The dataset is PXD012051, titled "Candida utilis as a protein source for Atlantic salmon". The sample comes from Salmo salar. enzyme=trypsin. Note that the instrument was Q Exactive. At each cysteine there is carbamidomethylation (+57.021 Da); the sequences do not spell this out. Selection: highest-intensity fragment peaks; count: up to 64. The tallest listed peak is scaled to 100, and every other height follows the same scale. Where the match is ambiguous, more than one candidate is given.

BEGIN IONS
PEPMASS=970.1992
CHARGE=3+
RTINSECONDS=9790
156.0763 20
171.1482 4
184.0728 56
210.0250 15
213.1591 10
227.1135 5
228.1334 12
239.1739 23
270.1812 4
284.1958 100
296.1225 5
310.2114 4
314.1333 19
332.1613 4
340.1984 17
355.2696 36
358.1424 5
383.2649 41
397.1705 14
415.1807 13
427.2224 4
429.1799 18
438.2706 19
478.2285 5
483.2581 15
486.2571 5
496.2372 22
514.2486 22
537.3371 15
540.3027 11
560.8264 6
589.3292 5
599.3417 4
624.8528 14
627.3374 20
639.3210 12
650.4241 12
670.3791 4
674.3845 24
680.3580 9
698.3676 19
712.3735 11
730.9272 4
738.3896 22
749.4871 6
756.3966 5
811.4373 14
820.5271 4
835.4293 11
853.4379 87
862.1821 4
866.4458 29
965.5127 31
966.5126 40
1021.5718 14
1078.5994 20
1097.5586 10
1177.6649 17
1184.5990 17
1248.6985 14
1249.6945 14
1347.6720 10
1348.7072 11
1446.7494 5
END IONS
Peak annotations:
156.0763: y1 +H
227.1135: y2 +A
340.1984: y3 +I
756.3966: y7
853.4379: y8 +P
427.2224: y8^2+
966.5126: y9 +L
1097.5586: y10 +M
1184.5990: y11 +S
1347.6720: y12 +Y
1446.7494: y13 +V
284.1958: b3 +LAV
383.2649: b4 +V
811.4373: b8
738.3896: y7-H2O
835.4293: y8-H2O
355.2696: a4
270.1812: internal AVV
296.1225: internal PSE-H2O
314.1333: internal PSE
332.1613: internal SML
358.1424: internal PEM
415.1807: internal PSET
429.1799: internal PEMA
514.2486: internal PSETV
627.3374: internal PSETVI
Proposed sequence: LAVVPEMAP(+15.99)VVQVLVYSMLPSETVIAH, 60%; else LAVVPEM(+15.99)APVVQVLVYSMLPSETVIAH, 25%
Positional isomers that this scan does not fully resolve.
Protein's organism: Salmo salar
Precursor neutral mass: 2907.576 Da